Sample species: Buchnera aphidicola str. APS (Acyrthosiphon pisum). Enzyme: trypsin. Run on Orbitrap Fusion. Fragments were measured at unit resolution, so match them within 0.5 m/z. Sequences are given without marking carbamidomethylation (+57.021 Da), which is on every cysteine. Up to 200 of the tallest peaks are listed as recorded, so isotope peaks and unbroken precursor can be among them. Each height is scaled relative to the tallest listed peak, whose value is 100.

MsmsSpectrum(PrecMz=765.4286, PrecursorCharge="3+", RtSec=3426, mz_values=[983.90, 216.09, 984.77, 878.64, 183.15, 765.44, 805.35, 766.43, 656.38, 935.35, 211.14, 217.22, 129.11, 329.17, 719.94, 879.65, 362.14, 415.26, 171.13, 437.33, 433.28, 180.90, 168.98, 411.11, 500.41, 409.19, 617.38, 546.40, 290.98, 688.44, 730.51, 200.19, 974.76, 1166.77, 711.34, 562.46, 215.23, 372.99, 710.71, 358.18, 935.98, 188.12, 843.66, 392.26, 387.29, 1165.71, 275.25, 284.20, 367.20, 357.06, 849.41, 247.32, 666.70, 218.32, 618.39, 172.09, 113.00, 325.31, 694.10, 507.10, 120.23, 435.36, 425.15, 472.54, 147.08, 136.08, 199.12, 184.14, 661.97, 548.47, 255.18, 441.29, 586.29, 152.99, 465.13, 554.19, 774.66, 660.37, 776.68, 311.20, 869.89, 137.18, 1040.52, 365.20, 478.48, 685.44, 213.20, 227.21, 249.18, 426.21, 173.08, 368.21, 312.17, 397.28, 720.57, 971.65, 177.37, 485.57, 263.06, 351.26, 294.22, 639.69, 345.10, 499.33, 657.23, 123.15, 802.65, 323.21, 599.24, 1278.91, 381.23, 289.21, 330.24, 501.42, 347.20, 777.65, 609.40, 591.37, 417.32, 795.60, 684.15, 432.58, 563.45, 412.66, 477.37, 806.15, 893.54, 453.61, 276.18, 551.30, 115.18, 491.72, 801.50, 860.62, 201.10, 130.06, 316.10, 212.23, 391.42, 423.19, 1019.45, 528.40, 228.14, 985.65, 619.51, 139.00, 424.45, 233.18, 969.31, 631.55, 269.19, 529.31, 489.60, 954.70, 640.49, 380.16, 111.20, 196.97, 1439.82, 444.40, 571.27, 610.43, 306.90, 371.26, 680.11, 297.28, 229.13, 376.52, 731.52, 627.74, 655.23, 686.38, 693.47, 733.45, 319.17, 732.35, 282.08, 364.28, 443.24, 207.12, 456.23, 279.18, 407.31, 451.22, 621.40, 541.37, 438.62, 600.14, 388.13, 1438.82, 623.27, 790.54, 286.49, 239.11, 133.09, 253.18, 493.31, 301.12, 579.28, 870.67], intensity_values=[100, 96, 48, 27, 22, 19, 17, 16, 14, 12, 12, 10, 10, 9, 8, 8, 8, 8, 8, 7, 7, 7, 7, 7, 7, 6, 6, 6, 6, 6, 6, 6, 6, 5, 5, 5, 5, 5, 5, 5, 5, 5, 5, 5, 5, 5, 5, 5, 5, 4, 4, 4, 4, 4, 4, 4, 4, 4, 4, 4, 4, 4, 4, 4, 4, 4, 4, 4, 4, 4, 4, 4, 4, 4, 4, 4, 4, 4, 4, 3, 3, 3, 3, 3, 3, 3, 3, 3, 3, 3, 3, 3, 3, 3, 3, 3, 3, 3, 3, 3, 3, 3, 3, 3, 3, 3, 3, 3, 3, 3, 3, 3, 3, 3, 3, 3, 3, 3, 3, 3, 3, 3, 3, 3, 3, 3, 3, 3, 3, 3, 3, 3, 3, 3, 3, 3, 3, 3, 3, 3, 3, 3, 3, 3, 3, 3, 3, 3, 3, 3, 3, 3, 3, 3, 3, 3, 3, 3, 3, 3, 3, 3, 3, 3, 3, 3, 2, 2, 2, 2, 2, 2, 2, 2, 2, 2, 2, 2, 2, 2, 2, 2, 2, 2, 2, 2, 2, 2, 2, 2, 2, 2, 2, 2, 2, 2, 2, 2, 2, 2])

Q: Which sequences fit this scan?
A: TNIPIFGICLGHQLLALASGAK (confident, 99%)

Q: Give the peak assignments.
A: 129.11 (y1-H2O), 147.08 (y1), 216.09 (b2), 275.25 (y3), 329.17 (b3), 433.28 (y5), 617.38 (y7), 656.38 (y19(3+)), 719.94 (y14(2+)), 730.51 (y8), 731.52 (y8+i), 805.35 (y16(2+)), 878.64 (y17(2+)), 935.35 (y18(2+)), 971.65 (y10), 983.90 (y19(2+)), 1165.71 (y12), 1438.82 (y14)

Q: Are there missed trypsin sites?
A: No.

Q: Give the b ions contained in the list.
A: b2 and b3.

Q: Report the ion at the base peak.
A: The annotation at m/z 983.90 is y19(2+), which stands for the last 19 residues (PIFGICLGHQLLALASGAK), charge 2+.